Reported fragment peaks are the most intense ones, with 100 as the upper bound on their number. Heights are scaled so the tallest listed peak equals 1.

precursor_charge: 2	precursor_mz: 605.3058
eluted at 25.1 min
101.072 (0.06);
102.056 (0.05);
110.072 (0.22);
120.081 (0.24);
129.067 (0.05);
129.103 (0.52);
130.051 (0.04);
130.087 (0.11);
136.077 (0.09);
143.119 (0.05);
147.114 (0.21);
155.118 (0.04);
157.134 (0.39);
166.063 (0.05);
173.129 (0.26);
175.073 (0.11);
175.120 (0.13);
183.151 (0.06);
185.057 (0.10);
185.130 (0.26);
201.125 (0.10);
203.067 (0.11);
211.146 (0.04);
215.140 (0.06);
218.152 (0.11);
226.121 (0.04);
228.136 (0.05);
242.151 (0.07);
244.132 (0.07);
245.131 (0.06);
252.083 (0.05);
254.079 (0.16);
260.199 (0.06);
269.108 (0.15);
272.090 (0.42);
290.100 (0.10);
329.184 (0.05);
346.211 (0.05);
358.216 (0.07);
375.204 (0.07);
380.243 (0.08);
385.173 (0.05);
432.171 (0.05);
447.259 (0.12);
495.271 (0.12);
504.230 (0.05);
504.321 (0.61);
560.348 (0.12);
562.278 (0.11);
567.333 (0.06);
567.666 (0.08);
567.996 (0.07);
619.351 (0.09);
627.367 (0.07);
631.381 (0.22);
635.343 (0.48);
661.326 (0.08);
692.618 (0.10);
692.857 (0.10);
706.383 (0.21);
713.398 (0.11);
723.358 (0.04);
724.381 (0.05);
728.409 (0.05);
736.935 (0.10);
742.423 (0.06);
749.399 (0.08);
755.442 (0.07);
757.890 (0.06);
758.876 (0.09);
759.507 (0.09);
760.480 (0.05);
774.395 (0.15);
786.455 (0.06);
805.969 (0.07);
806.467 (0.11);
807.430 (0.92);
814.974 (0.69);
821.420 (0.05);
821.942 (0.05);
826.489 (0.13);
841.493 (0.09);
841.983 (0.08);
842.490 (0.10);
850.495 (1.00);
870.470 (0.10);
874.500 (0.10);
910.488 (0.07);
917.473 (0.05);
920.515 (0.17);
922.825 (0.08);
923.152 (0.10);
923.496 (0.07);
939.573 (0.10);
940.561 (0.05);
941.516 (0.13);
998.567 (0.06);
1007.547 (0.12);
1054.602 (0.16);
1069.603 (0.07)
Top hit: DSSITSDPFIK, 0.99
Modifications: none | Formula: C53H84N12O20 | Precursor error: +3.8 ppm | Cleavages seen: 8 of 10 | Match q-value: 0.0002 | Protein: Bacterial extracellular solute-binding protein (DEACI_0577, A0A8S0XBP5) | Position in protein: 354-364 | Species: Acididesulfobacillus acetoxydans | Neutral mass: 1208.597 Da
Fragment assignments: 807.430 -> y7; 504.321 -> y4; 129.103 -> y1-H2O; 272.090 -> b3-H2O; 120.081 -> immonium F; 706.383 -> y6; 147.114 -> y1; 920.515 -> y8; 495.271 -> y9-H2O++; 1007.547 -> y9; 175.073 -> a2; 130.087 -> y1-NH3; 203.067 -> b2; 290.100 -> b3; 185.057 -> b2-H2O; 619.351 -> y5; 358.216 -> internal PFI; 260.199 -> y2; 385.173 -> b4-H2O; 504.230 -> b5
Likely co-fragmented peptide: IAGVSREILDKALTQAK [z=3] - 185.130 -> b2; 218.152 -> y2; 242.151 -> b3; 346.211 -> y3; 447.259 -> y4; 560.348 -> y5; 631.381 -> y6; 713.398 -> b7; 826.489 -> b8; 874.500 -> y8; 939.573 -> b9; 1054.602 -> b10

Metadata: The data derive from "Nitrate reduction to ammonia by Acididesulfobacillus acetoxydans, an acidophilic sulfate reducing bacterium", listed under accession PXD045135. The sample analysed here came from Acididesulfobacillus acetoxydans. Sample conditions: strain: DSM 29876; material: cells; medium: anoxic basal medium with glycerol and yeast extract; time: mid-exponential phase; treatment: sulfate as electron acceptor (20 mM sulfate). Enzymatic digestion was performed using trypsin. How were the spectra acquired? On Orbitrap Exploris 480, using HCD.